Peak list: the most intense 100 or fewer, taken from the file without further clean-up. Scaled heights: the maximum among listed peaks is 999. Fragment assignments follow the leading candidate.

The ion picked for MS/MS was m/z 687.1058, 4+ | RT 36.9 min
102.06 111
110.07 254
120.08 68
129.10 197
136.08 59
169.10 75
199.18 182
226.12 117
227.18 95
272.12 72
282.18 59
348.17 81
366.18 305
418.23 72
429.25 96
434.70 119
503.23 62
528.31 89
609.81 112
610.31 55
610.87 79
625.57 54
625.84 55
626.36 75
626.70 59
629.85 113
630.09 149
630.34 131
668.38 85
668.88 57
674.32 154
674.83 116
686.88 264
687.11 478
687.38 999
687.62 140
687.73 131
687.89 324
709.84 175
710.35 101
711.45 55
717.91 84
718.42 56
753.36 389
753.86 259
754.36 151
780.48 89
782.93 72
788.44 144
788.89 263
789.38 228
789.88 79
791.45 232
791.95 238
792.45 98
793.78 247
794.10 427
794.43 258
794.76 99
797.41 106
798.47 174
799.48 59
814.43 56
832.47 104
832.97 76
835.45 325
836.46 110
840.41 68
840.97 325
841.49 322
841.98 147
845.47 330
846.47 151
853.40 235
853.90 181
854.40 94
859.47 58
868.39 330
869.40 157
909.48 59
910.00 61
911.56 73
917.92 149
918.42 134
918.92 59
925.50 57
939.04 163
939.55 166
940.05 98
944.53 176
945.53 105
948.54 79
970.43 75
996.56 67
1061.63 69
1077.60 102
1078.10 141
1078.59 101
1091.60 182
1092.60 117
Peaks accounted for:
  609.81 y10++
  674.32 y11++
  709.84 y12++
  753.36 y13++
  788.89 y14++
  853.40 y15++
  917.92 y16++
  840.41 y23+++
  227.18 b2+
  711.45 b7+
  798.47 b8+
  911.56 b9+
  129.10 y1-H2O+
  780.48 b8-H2O+
  199.18 a2+
  687.11 precursor++++
  272.12 int. AEA
  102.06 E immonium
  610.31 y10++ 13C
  674.83 y11++ 13C
  710.35 y12++ 13C
  753.86 y13++ 13C
  754.36 y13++ 13C2
  853.90 y15++ 13C
  854.40 y15++ 13C2
  918.42 y16++ 13C
  918.92 y16++ 13C2
Peptide call: LLAKDGLSLEEASAEAMEARWQQAK - very high
PTMs: none | Matched intensity: 28% | Backbone bonds with an ion: 10 of 24 | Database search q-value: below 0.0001 | From protein: MazG family protein (Amuc_0571, B2UPD1) | Neutral mass: 2744.394 Da

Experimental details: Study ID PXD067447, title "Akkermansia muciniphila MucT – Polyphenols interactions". The sample derives from Akkermansia muciniphila ATCC BAA-835. Proteolytic enzyme: trypsin. Data were collected with HCD fragmentation on Orbitrap Exploris 480.